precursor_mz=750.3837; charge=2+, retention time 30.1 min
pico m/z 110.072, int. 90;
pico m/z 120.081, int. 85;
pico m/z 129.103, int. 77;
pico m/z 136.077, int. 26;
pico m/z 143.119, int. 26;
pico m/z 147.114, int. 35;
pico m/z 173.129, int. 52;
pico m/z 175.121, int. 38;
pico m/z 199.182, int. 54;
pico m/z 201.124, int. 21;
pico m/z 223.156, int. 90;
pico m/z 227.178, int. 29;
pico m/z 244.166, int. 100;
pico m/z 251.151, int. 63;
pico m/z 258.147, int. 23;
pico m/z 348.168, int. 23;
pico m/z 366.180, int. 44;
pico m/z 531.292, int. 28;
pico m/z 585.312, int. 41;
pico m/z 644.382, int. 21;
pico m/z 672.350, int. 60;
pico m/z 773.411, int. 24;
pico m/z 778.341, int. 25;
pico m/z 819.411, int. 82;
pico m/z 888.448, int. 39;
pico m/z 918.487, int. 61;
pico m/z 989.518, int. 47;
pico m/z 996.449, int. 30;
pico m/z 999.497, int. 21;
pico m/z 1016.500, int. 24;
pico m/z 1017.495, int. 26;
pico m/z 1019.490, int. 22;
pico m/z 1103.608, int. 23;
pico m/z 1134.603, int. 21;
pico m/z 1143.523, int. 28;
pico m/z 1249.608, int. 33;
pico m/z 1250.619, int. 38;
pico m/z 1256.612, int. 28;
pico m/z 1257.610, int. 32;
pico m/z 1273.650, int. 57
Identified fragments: 147.11 is y1, 244.17 is y2, 1134.60 is y10, 1249.61 is y11, 251.15 is b2, 366.18 is b3, 778.34 is b7, 996.45 is b9, 1143.52 is b10, 1256.61 is b11, 129.10 is y1-H2O, 348.17 is b3-H2O, 223.16 is a2, 110.07 is immonium H, 120.08 is immonium F, 1250.62 is y11 isotope, 1257.61 is b11 isotope
Best candidate: HIDPDAEFAFLPK
Confidence in the match: near certain
Molecular formula: C71H102N16O20
Calculated monoisotopic mass: 1498.7456 Da
Error: +4.8 ppm
Intensity explained: 50%
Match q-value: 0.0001
Protein: Chromate resistance exported protein (DEACI_0945, A0A8S0XDD4)
Residues: 23-35
Organism: Acididesulfobacillus acetoxydans
Observed mass: 1498.753 Da
Probable co-eluting peptide: ILSGLQDEIAGEVR [z=2] - 175.12 is y1, 227.18 is b2, 531.29 is y5, 644.38 is y6, 888.45 is y8, 1273.65 is y12

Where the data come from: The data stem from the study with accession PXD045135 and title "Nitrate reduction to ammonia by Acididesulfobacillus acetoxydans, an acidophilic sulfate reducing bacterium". The specimen is from Acididesulfobacillus acetoxydans. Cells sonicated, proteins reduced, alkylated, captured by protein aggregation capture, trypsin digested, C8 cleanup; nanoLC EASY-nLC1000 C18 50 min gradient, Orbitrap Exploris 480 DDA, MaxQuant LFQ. Enzymatic digestion was performed using trypsin. The peptide ions were fragmented by HCD; the mass spectrometer was Orbitrap Exploris 480.